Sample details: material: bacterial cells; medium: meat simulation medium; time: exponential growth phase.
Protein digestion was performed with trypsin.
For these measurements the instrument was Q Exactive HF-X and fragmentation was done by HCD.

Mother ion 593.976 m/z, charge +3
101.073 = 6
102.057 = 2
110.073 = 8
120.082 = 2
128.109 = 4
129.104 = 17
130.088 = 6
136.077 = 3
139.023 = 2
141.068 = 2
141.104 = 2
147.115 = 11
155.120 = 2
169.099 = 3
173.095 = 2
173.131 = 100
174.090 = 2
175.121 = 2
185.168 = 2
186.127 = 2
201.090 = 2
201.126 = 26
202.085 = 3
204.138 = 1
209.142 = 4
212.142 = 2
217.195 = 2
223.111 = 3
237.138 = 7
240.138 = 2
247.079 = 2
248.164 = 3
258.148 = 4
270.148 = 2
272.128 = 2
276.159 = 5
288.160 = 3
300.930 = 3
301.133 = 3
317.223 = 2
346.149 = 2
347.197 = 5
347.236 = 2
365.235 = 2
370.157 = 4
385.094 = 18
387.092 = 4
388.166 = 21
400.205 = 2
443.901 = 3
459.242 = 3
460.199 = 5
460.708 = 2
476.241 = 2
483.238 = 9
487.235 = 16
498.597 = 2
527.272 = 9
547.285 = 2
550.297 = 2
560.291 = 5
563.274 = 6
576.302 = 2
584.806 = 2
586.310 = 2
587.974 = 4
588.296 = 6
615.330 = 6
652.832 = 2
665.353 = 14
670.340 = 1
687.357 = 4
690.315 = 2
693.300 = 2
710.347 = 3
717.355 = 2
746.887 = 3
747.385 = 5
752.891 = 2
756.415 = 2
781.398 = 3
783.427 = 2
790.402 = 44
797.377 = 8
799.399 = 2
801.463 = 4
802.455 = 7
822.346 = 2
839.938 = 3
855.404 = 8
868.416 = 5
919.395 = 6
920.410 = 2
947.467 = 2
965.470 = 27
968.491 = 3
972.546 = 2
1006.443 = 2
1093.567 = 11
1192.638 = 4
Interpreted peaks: 173.131 (a2+), 790.402 (y14++), 965.470 (y9+), 201.126 (b2+), 388.166 (SYH internal), 129.104 (y1-H2O+), 487.235 (VSYH internal), 665.353 (y12++), 147.115 (y1+), 1093.567 (y10+), 527.272 (y14+++), 483.238 (y9++), 110.073 (immonium H), 797.377 (y7+), 237.138 (HV internal), 563.274 (y5+), 130.088 (y1-NH3+), 588.296 (precursor-NH3+++), 347.197 (y3+), 560.291 (y15+++), 747.385 (y13++ isotope), 868.416 (y8+), 276.159 (y2+), 258.148 (y2-H2O+), 587.974 (precursor-H2O+++), 1192.638 (y11+), 209.142 (HV-CO internal), 687.357 (b6+), 370.157 (SYH-H2O internal), 710.347 (y6+), 169.099 (PA internal), 746.887 (y13++), 288.160 (b3+), 781.398 (y14-H2O++), 301.133 (YH internal), 839.938 (y15++), 136.077 (immonium Y), 547.285 (y10++), 102.057 (immonium E), 947.467 (y9-H2O+), 400.205 (YHV internal), 365.235 (HVK internal), 120.082 (immonium F), 476.241 (y4+), 270.148 (b3-H2O+), 173.095 (EA-CO internal), 201.090 (EA internal), 141.104 (PA-CO internal), 752.891 (b14++)
Candidate: TVSYHVKPASFSEAEK (prob. 99%)
Theoretical neutral mass: 1778.8839 Da | Matched intensity: 74% | Precursor neutral mass: 1778.906 Da | Order taken from the database: none